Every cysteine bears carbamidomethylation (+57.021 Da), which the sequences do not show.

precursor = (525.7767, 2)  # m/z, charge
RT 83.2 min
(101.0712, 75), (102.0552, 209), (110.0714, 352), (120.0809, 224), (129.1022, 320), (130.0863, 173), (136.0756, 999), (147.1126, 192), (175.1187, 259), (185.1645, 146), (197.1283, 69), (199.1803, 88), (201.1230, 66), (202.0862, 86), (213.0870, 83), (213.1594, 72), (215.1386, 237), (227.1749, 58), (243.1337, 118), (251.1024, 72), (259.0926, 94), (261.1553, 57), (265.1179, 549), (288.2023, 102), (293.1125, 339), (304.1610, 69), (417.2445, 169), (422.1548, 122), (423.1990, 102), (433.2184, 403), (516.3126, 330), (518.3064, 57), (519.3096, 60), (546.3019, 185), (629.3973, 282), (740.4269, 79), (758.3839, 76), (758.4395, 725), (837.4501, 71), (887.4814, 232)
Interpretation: YEEIVLER (prob. 99%)
Mods: none
Precursor error: -0.5 ppm
Cleavages seen: 7 of 7
Protein: Disks large homolog 3 (DLG3, Q92796)
Protein's organism: Homo sapiens
Measured neutral mass: 1049.539 Da
Residues whose order the peaks leave open: none
Annotated peaks:
mz,ion
175.12,y1
304.16,y2
417.24,y3
516.31,y4
629.40,y5
758.44,y6
887.48,y7
293.11,b2
422.15,b3
740.43,y6-H2O
265.12,a2
185.16,int(IV-CO)
213.16,int(IV)
215.14,int(EI-CO)
243.13,int(EI)
259.09,int(EE)
102.06,imm(E)
136.08,imm(Y)

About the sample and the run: In terms of species, the sample is from Homo sapiens. Enzymatic digestion was performed using trypsin. Note that fragmentation was by HCD.